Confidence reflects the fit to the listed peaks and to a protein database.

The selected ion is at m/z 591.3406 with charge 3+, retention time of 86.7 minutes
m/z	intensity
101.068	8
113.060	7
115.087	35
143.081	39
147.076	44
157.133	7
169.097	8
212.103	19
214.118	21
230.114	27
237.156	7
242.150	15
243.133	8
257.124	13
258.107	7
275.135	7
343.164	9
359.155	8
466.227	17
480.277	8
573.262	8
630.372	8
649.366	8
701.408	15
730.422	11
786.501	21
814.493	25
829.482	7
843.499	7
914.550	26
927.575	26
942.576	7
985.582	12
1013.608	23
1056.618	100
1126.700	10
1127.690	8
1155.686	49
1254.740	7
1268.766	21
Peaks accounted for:
  147.076 y2 +GA
  275.135 y3 +Q
  143.081 b2 +AA
  214.118 b3 +A
  630.372 b6 +IFR
  701.408 b7 +A
  814.493 b8 +I
  927.575 b9 +L
  1056.618 b10 +E
  1155.686 b11 +V
  1268.766 b12 +L
  257.124 y3-18
  258.107 y3-17
  359.155 y4-17
  115.087 a2
  786.501 a8
  1127.690 a11
  212.103 int(QT-18)
  230.114 int(QT)
  242.150 int(LQ)
  243.133 int(LE)
Possible peptides:
* AAAIFRAILEVLQTQGA 0.99
Explained intensity: 72% | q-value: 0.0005 | Protein match: Triokinase/FMN cyclase (Tkfc, Q8VC30) | Precursor neutral mass: 1771.000 Da | Order not fixed by the main ion series: I4-R6, Q13-T14, G16-A17

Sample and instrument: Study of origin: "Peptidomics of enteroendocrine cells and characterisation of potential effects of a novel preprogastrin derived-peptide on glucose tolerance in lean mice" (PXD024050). Sample species: Mus musculus. Digestion enzyme: none used. What were the spectra measured on? Q Exactive.